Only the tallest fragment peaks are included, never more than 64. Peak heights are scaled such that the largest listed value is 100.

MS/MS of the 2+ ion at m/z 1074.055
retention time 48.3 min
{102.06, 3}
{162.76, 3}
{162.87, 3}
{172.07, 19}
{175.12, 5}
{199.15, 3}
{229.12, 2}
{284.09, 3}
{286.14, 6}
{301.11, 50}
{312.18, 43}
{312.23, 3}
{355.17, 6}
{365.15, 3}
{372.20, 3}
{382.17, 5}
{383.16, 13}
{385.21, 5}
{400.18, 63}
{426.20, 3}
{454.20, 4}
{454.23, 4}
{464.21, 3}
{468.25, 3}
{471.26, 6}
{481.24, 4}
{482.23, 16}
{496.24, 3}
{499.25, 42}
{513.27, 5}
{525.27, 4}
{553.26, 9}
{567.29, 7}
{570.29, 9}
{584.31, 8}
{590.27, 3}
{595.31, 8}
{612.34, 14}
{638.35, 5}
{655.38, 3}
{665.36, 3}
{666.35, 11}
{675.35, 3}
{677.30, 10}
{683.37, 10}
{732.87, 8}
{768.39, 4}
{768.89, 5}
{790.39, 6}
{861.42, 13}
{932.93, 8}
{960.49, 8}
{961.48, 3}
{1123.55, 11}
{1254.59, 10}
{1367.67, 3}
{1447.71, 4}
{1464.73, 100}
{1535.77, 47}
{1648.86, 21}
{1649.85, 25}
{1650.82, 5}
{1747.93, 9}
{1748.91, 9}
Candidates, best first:
- NGEVVIAPIMYVALSYDHR [0.99]
Modifications: none | Elemental formula: C97H151N25O28S | Monoisotopic mass: 2146.0881 Da | Share of listed intensity explained: 84% | Bonds covered: 16 of 18 | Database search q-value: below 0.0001 | Protein's organism: Cellulophaga lytica | Precursor neutral mass: 2146.095 Da | Residues whose order the peaks leave open: N1-G2, Y16-D17
Labelled peaks:
102.06  imm(E)
172.07  b2
175.12  y1
199.15  internal VV
229.12  internal EV
284.09  b3-NH3
286.14  internal GEV
301.11  b3
312.18  y2
312.23  internal VVI
382.17  b4-H2O
383.16  b4-NH3
385.21  internal GEVV
400.18  b4
481.24  b5-H2O
482.23  b5-NH3
499.25  b5
590.27  y4
595.31  b6-NH3
612.34  b6
655.38  a7
665.36  b7-H2O
666.35  b7-NH3
675.35  internal PIMYVA
677.30  y5
683.37  b7
732.87  y12^2
768.39  y13^2
768.89  y13^2 13C
790.39  y6
861.42  y7
960.49  y8
1123.55  y9
1254.59  y10
1367.67  y11
1447.71  y12-NH3
1464.73  y12
1535.77  y13
1648.86  y14
1649.85  y14 13C
1747.93  y15

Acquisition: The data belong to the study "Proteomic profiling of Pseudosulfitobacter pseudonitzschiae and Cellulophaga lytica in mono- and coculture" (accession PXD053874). Species in the dataset: Cellulophaga lytica and Pseudosulfitobacter pseudonitzschiae. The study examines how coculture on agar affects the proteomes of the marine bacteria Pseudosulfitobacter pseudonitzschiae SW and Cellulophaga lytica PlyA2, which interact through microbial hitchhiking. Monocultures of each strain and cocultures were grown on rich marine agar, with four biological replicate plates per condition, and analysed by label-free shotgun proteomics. Recorded for this sample: material: cells from agar colonies; medium: RMAR agar (1.2% agar). Peptides were generated by digestion with trypsin. Fragmentation was carried out by HCD, with Orbitrap Exploris 480 as the instrument.